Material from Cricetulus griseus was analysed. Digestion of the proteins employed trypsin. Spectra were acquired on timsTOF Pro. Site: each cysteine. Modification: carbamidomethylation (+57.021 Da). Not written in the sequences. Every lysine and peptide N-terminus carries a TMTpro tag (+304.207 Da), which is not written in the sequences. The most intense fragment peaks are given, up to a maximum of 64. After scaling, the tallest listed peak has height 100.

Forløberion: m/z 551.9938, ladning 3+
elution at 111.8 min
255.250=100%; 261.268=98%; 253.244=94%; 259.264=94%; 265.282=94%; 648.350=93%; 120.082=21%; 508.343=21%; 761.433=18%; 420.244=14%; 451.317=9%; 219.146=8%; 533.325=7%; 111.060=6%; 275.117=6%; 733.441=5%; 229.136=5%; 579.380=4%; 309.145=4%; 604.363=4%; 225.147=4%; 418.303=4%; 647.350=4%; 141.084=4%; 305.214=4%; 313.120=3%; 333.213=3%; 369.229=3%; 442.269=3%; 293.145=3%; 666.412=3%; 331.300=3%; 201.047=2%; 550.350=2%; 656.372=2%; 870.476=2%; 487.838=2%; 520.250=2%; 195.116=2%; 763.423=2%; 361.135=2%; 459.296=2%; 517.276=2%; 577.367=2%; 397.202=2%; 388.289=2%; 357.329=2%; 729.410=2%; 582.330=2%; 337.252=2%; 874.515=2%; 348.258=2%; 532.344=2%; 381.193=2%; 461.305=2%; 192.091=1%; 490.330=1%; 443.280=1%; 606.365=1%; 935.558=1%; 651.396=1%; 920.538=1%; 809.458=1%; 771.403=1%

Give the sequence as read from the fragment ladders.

The neutral mass of the precursor (m/z 551.9938, 3+) is 1652.960 Da.

The y ladder begins at 19.018 (water plus a proton) and is read from the C-terminus:
y1 451.317: +432.299 = K(+304.21)
y2 508.343: +57.026 = G
y3 579.380: +71.037 = A
y4 666.412: +87.032 = S
Interval from the last y ion to the full peptide (MH+): 987.55 = a gap that this step does not resolve

b ladder as read from the N-terminus, with a proton (1.007) as the base:
b1 420.244: +419.237 = D with the terminal +304.21
b2 533.325: +113.081 = L/I
b3 648.350: +115.025 = D
b4 761.433: +113.083 = L/I
b5 874.515: +113.082 = L/I

b 874.515 plus y 666.412 differs from the neutral mass plus two protons by 114.05 = N

Match: DIDILNSAGK, calculated mass 1652.959 Da. Note that the steps do not separate L from I.

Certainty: very high
Ions assigned:
- 305.214: cleaved tag
- 420.244: b1
- 451.317: y1
- 490.330: y2-H2O
- 508.343: y2
- 533.325: b2
- 579.380: y3
- 648.350: b3
- 666.412: y4
- 733.441: a4
- 761.433: b4
- 763.423: y5-NH3
- 874.515: b5